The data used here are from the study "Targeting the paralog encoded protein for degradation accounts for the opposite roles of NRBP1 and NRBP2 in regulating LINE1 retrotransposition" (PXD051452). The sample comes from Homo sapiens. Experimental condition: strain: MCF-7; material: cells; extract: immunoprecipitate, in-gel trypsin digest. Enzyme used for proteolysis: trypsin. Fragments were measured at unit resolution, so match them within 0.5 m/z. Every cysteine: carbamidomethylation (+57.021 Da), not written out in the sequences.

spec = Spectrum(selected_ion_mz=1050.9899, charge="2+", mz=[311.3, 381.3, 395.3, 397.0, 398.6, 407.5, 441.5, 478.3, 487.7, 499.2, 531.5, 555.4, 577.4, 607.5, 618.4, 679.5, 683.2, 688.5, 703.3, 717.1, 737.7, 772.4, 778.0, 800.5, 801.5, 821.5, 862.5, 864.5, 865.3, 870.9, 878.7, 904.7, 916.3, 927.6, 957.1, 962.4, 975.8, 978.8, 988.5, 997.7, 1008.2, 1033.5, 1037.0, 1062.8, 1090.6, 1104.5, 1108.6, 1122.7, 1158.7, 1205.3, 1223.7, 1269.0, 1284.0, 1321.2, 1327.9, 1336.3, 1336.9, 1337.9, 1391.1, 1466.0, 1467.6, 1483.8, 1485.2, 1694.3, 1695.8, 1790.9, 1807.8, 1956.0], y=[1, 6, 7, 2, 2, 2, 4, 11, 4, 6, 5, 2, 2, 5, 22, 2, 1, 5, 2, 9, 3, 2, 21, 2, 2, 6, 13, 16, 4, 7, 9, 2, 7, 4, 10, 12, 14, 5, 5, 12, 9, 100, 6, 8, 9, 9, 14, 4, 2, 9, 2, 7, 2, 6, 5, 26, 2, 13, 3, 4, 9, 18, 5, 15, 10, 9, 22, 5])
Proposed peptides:
1) [Acetyl]-M[Oxidation]IDLSFLTEEEQEAIM[Oxidation]K [0.99]
Mods: acetylation on the N-terminus, oxidation on M1 and oxidation on M16; Calculated monoisotopic mass: 2099.9643 Da; Bonds covered: 11 of 16; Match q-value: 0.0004; Protein match: Synaptotagmin-like protein 2 (SYTL2, Q9HCH5); Protein positions: 1-17
Peak identities:
y3 407.5
y4 478.3
b4 531.5
y5 607.5
b5 618.4
y7 864.5
b7 878.7
b9-H2O 1090.6
y9-H2O 1104.5
b9 1108.6
y9 1122.7
y10 1223.7
y11 1336.9
y12 1483.8
b15-NH3 1790.9
b15 1807.8